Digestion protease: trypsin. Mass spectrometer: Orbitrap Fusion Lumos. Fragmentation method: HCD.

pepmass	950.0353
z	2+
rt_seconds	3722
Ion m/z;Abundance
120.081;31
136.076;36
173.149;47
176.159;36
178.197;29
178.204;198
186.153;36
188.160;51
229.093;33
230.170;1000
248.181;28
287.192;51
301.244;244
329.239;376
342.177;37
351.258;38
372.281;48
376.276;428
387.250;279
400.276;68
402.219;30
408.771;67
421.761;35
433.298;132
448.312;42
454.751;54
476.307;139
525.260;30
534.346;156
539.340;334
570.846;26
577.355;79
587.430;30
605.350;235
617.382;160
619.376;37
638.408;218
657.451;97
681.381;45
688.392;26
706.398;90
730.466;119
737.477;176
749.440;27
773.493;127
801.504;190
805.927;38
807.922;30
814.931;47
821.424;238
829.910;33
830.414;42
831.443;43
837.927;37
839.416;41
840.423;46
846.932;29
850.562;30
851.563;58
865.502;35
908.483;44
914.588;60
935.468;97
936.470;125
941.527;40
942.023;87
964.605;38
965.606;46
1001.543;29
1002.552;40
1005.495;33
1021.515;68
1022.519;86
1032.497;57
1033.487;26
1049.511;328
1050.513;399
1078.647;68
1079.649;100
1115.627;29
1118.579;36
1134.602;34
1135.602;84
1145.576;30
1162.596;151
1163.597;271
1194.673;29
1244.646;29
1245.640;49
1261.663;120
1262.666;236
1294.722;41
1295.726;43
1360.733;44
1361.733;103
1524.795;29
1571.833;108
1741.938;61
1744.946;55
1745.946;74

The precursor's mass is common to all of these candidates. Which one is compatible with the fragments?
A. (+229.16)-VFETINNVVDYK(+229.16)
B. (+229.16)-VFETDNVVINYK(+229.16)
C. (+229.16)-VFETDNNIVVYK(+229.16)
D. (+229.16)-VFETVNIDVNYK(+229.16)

Option C: (+229.16)-VFETDNNIVVYK(+229.16). The b and y ions that match come to 8 for A, 12 for B, 18 for C and 8 for D.

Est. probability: 0.99
Peak annotations: 120.081 is immonium F, 136.076 is immonium Y, 230.170 is tag ion, 301.244 is a1, 329.239 is b1, 342.177 is internal-NNI, 376.276 is y1, 448.312 is a2, 476.307 is b2, 539.340 is y2, 577.355 is a3, 605.350 is b3, 638.408 is y3, 688.392 is b4-H2O, 706.398 is b4, 737.477 is y4, 821.424 is b5, 850.562 is y5, 935.468 is b6, 941.527 is p-NH3++, 942.023 is p-NH3++ M+1, 964.605 is y6, 965.606 is y6 M+1, 1021.515 is a7, 1022.519 is a7 M+1, 1049.511 is b7, 1050.513 is b7 M+1, 1078.647 is y7, 1134.602 is a8, 1145.576 is b8-NH3, 1162.596 is b8, 1244.646 is b9-NH3, 1261.663 is b9, 1294.722 is y9, 1295.726 is y9 M+1, 1360.733 is b10